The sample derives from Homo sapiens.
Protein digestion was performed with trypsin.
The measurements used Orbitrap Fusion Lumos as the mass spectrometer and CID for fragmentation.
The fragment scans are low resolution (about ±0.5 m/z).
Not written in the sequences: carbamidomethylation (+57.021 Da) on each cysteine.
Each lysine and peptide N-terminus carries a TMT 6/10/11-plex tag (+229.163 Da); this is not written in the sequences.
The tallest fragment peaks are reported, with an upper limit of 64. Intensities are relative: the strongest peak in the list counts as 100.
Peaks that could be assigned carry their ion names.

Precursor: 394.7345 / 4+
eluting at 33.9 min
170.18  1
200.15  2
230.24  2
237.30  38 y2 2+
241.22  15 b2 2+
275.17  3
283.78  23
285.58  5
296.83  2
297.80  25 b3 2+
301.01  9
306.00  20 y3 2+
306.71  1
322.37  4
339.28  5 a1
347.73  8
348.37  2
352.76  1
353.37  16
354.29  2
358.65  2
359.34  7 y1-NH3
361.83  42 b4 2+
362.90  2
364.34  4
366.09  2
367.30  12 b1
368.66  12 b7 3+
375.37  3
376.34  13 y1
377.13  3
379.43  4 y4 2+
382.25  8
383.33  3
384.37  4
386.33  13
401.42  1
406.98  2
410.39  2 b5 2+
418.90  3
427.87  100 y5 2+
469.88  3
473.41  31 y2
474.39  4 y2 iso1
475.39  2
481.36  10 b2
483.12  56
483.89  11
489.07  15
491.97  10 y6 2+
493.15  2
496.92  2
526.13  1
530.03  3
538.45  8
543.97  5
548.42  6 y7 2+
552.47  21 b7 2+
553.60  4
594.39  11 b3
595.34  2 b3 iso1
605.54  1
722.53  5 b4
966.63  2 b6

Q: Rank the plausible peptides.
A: HNLQPFHPK (firm, 99%)

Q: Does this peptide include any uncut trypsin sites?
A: It has none.

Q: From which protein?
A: Rap guanine nucleotide exchange factor 6 (RAPGEF6, Q8TEU7), residues 1573 to 1581.

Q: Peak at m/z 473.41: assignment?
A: The signal at m/z 473.41 corresponds to y2, namely the last 2 residues (PK), charge 1+.